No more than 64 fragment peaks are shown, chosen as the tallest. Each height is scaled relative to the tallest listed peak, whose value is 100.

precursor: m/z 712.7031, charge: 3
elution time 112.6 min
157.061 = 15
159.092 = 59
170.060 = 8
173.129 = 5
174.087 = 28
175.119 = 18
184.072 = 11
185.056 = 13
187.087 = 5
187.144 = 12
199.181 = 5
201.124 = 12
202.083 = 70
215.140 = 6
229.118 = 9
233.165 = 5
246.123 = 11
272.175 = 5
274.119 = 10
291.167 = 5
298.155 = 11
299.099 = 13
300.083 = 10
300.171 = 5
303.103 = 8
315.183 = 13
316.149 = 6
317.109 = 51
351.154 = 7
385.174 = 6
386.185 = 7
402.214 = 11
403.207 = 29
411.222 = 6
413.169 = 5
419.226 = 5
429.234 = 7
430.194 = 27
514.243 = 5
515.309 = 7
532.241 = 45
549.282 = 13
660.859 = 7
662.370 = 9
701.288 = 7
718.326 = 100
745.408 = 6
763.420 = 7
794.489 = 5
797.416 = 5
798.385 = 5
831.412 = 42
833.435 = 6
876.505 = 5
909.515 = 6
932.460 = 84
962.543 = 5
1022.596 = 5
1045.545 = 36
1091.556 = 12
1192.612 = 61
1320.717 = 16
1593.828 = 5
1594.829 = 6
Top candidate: NSDLISWKFITLWENNR
Assignment confidence: 0.99
Modifications: none | Elemental formula: C98H146N26O28 | Calculated monoisotopic mass: 2135.0800 Da | Precursor error: +3.5 ppm | Matched intensity: 81% | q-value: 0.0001 | Order taken from the database: N1-S2, S6-W7, W13-E14
Assignments: {"y5": 718.33, "y7": 932.46, "b2": 202.08, "y9": 1192.61, "imm. W": 159.09, "b3": 317.11, "y6": 831.41, "y8": 1045.55, "y3": 403.21, "a2": 174.09, "b4": 430.19, "y1": 175.12, "y10": 1320.72, "b2-NH3": 185.06, "SWKF internal": 549.28, "b3-H2O": 299.10, "WK internal": 315.18, "b9": 1091.56, "IT-CO internal": 187.14, "IS internal": 201.12, "SWK internal": 402.21, "SW-CO internal": 246.12, "b2-H2O": 184.07, "b3-NH3": 300.08, "SW internal": 274.12, "DL internal": 229.12, "y10++": 660.86, "y5-NH3++": 351.15, "SDLI internal": 429.23, "IT internal": 215.14, "SDL internal": 316.15, "y12 isotope": 1594.83, "b4-NH3": 413.17, "LW-CO internal": 272.18, "y4-H2O": 514.24, "LW internal": 300.17, "b7-H2O": 798.39, "y12++": 797.42, "y12": 1593.83, "IS-CO internal": 173.13}

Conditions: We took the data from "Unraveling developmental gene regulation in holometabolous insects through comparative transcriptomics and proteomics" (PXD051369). Taxon: Bombyx mori. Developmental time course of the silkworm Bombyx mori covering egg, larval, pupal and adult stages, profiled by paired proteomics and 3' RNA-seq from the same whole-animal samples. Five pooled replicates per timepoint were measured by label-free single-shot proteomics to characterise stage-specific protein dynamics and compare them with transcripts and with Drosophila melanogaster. The sample: material: whole animal; time: egg, freshly laid (white); stage: egg. The digesting enzyme was trypsin. Fragment spectra were generated by HCD and measured on Orbitrap Exploris 480.